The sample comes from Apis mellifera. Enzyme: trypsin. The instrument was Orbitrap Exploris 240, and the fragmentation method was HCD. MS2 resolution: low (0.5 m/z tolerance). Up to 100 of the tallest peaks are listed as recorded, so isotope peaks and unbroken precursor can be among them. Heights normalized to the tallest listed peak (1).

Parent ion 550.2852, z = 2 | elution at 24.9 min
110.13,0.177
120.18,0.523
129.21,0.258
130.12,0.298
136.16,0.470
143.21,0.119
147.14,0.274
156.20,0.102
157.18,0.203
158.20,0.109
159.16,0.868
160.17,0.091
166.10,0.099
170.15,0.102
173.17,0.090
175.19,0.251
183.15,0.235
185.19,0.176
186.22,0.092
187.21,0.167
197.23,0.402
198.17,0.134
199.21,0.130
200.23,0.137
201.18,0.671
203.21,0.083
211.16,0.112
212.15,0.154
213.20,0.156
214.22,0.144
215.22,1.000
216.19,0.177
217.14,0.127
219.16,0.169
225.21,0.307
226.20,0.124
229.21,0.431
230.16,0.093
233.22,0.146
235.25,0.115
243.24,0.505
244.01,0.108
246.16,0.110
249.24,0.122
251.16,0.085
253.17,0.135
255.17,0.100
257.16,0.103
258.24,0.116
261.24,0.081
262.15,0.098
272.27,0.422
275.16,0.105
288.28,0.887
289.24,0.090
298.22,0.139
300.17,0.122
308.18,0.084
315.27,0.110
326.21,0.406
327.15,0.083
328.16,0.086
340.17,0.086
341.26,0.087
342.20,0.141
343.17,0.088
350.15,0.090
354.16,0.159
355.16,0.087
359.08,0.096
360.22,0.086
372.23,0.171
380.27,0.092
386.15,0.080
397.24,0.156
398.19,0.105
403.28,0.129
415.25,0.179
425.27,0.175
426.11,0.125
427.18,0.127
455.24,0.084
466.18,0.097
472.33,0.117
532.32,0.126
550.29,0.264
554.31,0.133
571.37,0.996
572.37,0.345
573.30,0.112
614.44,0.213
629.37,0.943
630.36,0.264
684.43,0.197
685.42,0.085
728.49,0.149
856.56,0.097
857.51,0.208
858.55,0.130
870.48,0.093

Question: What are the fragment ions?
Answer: 175.19: y1, 288.28: y2, 403.28: y3, 532.32: y4, 629.37: y5, 728.49: y6, 857.51: y7, 243.24: b2, 372.23: b3, 157.18: y1-H2O, 225.21: b2-H2O, 354.16: b3-H2O, 215.22: a2, 630.36: y5 isotope, 858.55: y7 isotope

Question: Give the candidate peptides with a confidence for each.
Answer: EIEVPEDLR [confident, 99%]

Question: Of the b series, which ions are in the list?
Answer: b2 and b3.

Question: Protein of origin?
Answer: Synaptic functional regulator FMR1 isoform X1 (410580, A0A7M7GVB9), residues 130 to 138.

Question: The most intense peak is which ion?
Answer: Ion a2 is the peak at m/z 215.22: the first 2 residues (EI), charge 1+, minus CO.